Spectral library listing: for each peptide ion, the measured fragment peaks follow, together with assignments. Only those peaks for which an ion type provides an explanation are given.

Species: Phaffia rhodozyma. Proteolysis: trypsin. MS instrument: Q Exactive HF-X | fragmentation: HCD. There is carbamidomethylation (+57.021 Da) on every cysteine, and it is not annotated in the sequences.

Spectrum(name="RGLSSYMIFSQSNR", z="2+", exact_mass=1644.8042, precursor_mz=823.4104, mz=[814.898, 814.404, 175.119, 1489.712, 908.470, 157.108, 1471.702, 738.355, 120.081, 1055.535, 112.087, 171.113, 795.380, 272.135, 880.467, 359.167, 1271.629, 1027.538, 158.092, 1142.560, 664.340, 851.442, 982.476, 721.329, 143.118, 197.103, 1443.709, 1242.629, 216.098, 1232.567, 574.257, 1270.624, 201.123, 136.076, 414.247, 289.161, 591.284, 1145.538, 1358.660, 501.278, 258.145, 376.194, 202.082, 1114.573, 778.350, 720.342, 1357.655], height=[999, 294, 260, 129, 104, 101, 79, 78, 76, 73, 62, 56, 55, 52, 51, 45, 42, 38, 37, 37, 36, 33, 33, 33, 32, 32, 31, 30, 30, 29, 29, 29, 27, 25, 25, 24, 23, 22, 21, 21, 20, 20, 20, 19, 19, 18, 17], ann=["parent-NH3²⁺", "parent-H2O²⁺", "y1", "y13", "b8", "y1-H2O", "b13", "y6", "imm(F)", "b9", "imm(R-NH3)", "internal-GL", "b7", "y2-NH3", "a8", "y3-NH3", "b11 M+1", "a9", "y1-NH3", "b10", "b6", "y7", "y8", "y6-NH3", "internal-GL-CO", "b2-NH3", "a13", "a11", "internal-SQ", "y10", "y5-NH3", "b11", "internal-LS", "imm(Y)", "b4", "y2", "y5", "y9", "b12 M+1", "b5", "internal-GLS", "y3", "internal-SN", "a10", "b7-NH3", "y6-H2O", "b12"])
Chance of being right: 99%

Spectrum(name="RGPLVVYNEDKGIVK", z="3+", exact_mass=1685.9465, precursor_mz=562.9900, mz=[523.335, 136.076, 622.403, 424.266, 129.102, 147.113, 902.494, 130.086, 594.408, 1065.557, 495.339, 246.182, 533.282, 544.384, 416.286, 785.469, 664.853, 788.454, 659.406, 1048.532, 655.846, 885.466, 1143.576, 451.750, 899.509, 721.893, 1164.629, 244.129, 330.207, 278.113, 582.817, 155.081, 262.171, 721.392, 396.272], height=[999, 985, 793, 478, 430, 353, 321, 319, 248, 223, 204, 191, 151, 144, 136, 129, 124, 120, 105, 103, 90, 88, 84, 81, 70, 69, 67, 64, 63, 62, 62, 58, 53, 47, 44], ann=["b5", "imm(Y)", "b6", "b4", "y1-H2O", "y1", "y8", "y1-NH3", "a6", "y9", "a5", "y2", "y9²⁺", "y5", "y4", "b7", "b12²⁺", "y7", "y6", "y9-NH3", "b12-H2O²⁺", "y8-NH3", "b10", "y8²⁺", "b8", "b13²⁺ M+1", "y10", "internal-DK", "y6²⁺", "internal-YN", "y10²⁺", "internal-GP", "b5²⁺", "b13²⁺", "a4"])
Chance of being right: 99%

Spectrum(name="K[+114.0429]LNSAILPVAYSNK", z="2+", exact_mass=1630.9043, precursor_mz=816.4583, mz=[778.409, 1276.687, 891.496, 356.228, 582.286, 328.235, 511.250, 1004.579, 129.102, 348.188, 1162.640, 628.341, 1075.616, 854.511, 741.426, 147.113, 261.156, 470.273, 268.166, 386.203, 244.129, 136.076], height=[999, 371, 331, 327, 319, 313, 308, 264, 263, 259, 218, 207, 201, 198, 191, 186, 181, 178, 168, 103, 102, 98], ann=["y7", "y12", "y8", "b2", "y5", "a2", "y4", "y9", "y1-H2O", "y3", "y11", "b5", "y10", "b7", "b6", "y1", "y2", "b3", "internal-PVA", "internal-LNSA", "y2-NH3", "imm(Y)"])
Chance of being right: 99%

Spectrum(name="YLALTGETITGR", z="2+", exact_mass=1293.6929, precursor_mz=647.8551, mz=[249.160, 834.431, 1018.553, 277.154, 136.076, 348.192, 733.383, 947.517, 175.119, 547.321, 676.363, 446.272, 333.188], height=[999, 927, 819, 804, 714, 557, 516, 331, 252, 192, 104, 81, 68], ann=["a2", "y8", "y10", "b2", "imm(Y)", "b3", "y7", "y9", "y1", "y5", "y6", "y4", "y3"])
Chance of being right: 99%